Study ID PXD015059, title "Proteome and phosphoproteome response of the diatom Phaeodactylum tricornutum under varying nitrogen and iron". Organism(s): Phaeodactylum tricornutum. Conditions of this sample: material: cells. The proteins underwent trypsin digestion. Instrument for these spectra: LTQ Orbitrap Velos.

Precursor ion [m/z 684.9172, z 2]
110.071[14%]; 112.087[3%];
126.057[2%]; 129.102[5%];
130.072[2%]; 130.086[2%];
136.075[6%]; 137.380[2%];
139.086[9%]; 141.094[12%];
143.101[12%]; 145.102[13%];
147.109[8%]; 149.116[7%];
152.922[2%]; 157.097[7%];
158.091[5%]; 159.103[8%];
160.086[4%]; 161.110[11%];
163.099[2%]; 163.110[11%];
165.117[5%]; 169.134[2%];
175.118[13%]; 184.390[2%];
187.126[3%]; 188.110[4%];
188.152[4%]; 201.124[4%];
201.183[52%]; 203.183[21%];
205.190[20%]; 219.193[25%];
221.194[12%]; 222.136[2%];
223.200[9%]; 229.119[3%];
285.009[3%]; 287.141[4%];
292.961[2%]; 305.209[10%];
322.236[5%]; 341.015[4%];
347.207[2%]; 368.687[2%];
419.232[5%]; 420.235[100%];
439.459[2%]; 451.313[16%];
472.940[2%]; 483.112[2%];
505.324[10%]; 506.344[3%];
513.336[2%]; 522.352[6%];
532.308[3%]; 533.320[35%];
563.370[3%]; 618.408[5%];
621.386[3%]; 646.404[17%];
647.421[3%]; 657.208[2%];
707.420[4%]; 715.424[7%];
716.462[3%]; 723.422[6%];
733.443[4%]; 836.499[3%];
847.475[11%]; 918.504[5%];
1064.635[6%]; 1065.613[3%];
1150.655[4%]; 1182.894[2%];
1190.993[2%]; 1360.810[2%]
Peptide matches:
#1 (+304.21)-DLLSNAK(+304.21), probability 0.98
Modifications: an iTRAQ 8-plex tag on the N-terminus and an iTRAQ 8-plex tag on K7 | Molecular formula: C46[13C]14H105N15[15N]2O18 | Theoretical neutral mass: 1367.8234 Da | Mass error: -2.6 ppm | Matched intensity: 36% | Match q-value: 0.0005 | Observed mass: 1367.820 Da
Assigned peaks: 451.313 y1 | 522.352 y2 | 723.422 y4 | 836.499 y5 | 420.235 b1 | 533.320 b2 | 646.404 b3 | 733.443 b4 | 847.475 b5 | 918.504 b6 | 715.424 b4-H2O | 505.324 a2 | 618.408 a3 | 305.209 intact tag